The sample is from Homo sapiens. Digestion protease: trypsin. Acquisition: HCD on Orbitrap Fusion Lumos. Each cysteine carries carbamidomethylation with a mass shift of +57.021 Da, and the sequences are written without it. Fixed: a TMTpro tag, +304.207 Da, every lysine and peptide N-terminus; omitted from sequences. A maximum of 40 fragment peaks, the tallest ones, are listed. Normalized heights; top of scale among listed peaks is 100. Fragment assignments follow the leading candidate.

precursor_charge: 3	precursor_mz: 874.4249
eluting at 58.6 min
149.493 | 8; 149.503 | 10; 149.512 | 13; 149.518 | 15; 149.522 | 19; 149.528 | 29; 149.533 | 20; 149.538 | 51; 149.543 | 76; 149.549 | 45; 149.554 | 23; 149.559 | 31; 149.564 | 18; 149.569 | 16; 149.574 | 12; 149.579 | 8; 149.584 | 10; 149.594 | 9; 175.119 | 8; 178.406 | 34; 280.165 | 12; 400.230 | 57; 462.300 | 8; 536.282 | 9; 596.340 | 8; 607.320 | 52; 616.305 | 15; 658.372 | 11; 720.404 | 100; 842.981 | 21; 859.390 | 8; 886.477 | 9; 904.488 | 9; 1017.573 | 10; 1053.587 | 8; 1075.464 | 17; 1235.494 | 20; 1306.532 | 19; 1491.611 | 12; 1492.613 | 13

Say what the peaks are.
* 175.119 = y1 +R
* 400.230 = y4 +PGA
* 616.305 = y6 +SE
* 859.390 = y8 +QD
* 1075.464 = y10 +SE
* 1235.494 = y11 +C
* 1306.532 = y12 +A
* 1491.611 = y14 +NA
* 536.282 = b2 +CA
* 607.320 = b3 +A
* 720.404 = b4 +I
* 904.488 = b6 +PS
* 1017.573 = b7 +L
* 886.477 = b6-H2O
* 596.340 = PSLLNA internal
* 1492.613 = y14 isotope

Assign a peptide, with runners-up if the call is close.
CAAIPSLLNAACSEQDSEPGAR (almost certain)

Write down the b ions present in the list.
b2, b3, b4, b6 and b7.